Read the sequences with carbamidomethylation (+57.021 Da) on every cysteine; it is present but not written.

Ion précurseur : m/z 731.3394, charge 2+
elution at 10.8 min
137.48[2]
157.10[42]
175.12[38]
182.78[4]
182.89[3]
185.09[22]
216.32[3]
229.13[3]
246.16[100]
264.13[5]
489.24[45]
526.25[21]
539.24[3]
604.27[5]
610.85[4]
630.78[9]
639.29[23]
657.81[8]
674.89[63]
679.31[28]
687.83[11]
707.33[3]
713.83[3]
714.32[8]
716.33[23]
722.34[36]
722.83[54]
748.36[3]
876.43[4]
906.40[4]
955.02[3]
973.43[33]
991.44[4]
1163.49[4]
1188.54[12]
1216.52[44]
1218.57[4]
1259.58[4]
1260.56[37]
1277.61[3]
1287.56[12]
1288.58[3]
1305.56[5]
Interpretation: SPPEQYRDNEAR (confidence 99%)
Elemental formula: C60H92N20O23
Explained intensity: 77%
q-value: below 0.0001
Protein match: 1L-myo-inositol-1-phosphate synthase (FRAAL6860, Q0RAQ7)
Protein's organism: Frankia alni
Order taken from the database: P3-E4, Y6-R7, N9-E10
Peak annotations: 157.10 (a2); 175.12 (y1); 185.09 (b2); 229.13 (y2-NH3); 246.16 (y2); 264.13 (b3-H2O); 489.24 (y4); 526.25 (y8++); 539.24 (b5); 604.27 (y5); 630.78 (y10-NH3++); 639.29 (y10++); 679.31 (y11-NH3++); 687.83 (y11++); 722.34 (precursor-H2O++); 722.83 (precursor-NH3++); 906.40 (y7-NH3); 973.43 (b8); 1216.52 (b10); 1259.58 (y10-H2O); 1260.56 (y10-NH3); 1287.56 (b11)

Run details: The sample was taken from Frankia alni ACN14a. Conditions of this sample: strain: ACN14a. Peptides were produced with trypsin as the protease. Data were collected on Q Exactive.